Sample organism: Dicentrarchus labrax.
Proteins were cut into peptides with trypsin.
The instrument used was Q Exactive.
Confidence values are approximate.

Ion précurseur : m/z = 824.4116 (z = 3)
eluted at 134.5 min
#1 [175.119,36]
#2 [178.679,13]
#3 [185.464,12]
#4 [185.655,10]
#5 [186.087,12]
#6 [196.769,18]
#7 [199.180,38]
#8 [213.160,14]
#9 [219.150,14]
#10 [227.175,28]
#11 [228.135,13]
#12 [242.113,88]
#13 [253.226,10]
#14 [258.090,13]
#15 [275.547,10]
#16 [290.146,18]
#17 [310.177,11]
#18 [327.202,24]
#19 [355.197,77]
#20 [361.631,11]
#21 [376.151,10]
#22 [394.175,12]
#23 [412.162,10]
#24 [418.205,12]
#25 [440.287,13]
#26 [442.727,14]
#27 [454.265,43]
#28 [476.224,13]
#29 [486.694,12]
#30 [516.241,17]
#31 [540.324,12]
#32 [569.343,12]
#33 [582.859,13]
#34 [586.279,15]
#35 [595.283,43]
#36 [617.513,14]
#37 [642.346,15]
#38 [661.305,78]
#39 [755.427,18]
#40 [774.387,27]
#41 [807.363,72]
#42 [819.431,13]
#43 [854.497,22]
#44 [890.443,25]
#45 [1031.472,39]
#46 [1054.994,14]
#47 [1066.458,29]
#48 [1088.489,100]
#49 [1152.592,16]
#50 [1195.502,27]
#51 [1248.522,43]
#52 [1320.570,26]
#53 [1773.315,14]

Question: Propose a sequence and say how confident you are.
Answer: ILSDVGGIVLANAC[Carbamidomethyl]GPC[Carbamidomethyl]IGQWDR (secure)

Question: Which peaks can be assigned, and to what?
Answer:
175.119 → y1
290.146 → y2
476.224 → y3
661.305 → y5
774.387 → y6
1031.472 → y8
516.241 → y8++
1088.489 → y9
1248.522 → y10
227.175 → b2
642.346 → b7
755.427 → b8
854.497 → b9
586.279 → y4-H2O
199.180 → a2
228.135 → int. GGI
327.202 → int. VGGI

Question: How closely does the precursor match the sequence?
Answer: Calculated m/z: 824.4105; error: +1.3 ppm.